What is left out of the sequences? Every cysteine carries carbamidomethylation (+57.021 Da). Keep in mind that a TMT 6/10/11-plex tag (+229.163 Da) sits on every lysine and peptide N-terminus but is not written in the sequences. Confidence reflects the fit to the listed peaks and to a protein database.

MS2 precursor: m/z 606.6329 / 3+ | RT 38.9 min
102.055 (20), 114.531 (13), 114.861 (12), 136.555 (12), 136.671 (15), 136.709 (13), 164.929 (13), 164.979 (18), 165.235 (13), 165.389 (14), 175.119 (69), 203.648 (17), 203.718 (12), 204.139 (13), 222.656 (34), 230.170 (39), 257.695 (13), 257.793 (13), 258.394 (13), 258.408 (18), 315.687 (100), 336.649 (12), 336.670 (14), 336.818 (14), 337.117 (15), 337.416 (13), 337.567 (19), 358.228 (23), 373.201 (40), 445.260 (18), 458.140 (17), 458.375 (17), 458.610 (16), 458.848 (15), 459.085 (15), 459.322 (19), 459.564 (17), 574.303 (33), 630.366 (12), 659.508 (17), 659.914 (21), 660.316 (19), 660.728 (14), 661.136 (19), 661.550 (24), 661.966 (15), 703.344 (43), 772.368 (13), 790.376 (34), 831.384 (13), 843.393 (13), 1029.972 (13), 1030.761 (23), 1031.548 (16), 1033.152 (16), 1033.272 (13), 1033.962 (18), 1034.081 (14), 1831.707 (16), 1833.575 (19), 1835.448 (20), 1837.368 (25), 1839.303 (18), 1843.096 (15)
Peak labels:
175.119 y(1)
222.656 y(3)(2+)
630.366 y(5)
315.687 y(5)(2+)
373.201 y(6)(2+)
358.228 b(1)
445.260 b(2)
574.303 b(3)
703.344 b(4)
790.376 b(5)
843.393 y(7)-NH3
772.368 b(5)-H2O
102.055 immonium E
230.170 cleaved tag
Suggested sequence: QSEESPADDGELRR
Estimated probability: 99%
Alternatives: n/a
Chemical formula: C70[13C]4H121N22[15N]O30 | Calculated mass: 1816.8754 Da | Precursor error: +0.8 ppm | Matched intensity: 38% | Measured neutral mass: 1816.877 Da | Order not fixed by the main ion series: P6-D8, G10-E11, L12-R13

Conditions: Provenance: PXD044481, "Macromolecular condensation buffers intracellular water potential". The sample is from Mus musculus. The sample: material: primary lung fibroblasts; tmt channels: control, hypoosmotic, hyperosmotic, low temperature, high temperature (duplicates) mixed in one run. The digestion used trypsin. Instrument = Q Exactive; fragmentation = HCD.